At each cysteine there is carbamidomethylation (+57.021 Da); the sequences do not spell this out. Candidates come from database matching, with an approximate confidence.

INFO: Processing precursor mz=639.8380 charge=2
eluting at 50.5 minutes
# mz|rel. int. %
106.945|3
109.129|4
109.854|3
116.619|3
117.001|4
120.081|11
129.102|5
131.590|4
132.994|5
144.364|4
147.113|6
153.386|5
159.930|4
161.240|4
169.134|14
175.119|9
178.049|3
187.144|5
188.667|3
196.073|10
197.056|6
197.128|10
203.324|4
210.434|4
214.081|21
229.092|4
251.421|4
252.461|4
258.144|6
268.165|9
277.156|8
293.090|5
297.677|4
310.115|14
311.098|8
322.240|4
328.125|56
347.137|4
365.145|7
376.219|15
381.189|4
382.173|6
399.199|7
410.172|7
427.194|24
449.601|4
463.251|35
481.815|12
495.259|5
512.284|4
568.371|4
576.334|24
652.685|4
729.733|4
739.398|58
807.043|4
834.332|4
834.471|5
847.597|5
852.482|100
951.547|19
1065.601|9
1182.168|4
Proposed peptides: {"[+42.0106]-GNNVLYISTQK": "99%"}
Elemental formula: C56H91N15O19
Calculated monoisotopic mass: 1277.6616 Da
Error: -0.1 ppm
Precursor neutral mass: 1277.661 Da
Matched peaks: 129.10 y(1)-H2O; 147.11 y(1); 196.07 b(2)-H2O; 197.06 b(2)-NH3; 214.08 b(2); 229.09 int NN; 258.14 y(2)-NH3; 277.16 int LY; 310.12 b(3)-H2O; 311.10 b(3)-NH3; 328.13 b(3); 376.22 y(3); 399.20 a(4); 427.19 b(4); 463.25 y(4); 576.33 y(5); 739.40 y(6); 834.47 y(7)-H2O; 852.48 y(7); 951.55 y(8); 1065.60 y(9)

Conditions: The sample comes from Homo sapiens. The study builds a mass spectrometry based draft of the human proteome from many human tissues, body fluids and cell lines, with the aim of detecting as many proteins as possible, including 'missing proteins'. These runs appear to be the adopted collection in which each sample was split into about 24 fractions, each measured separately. For digestion, trypsin was used. The peptide ions were fragmented by HCD.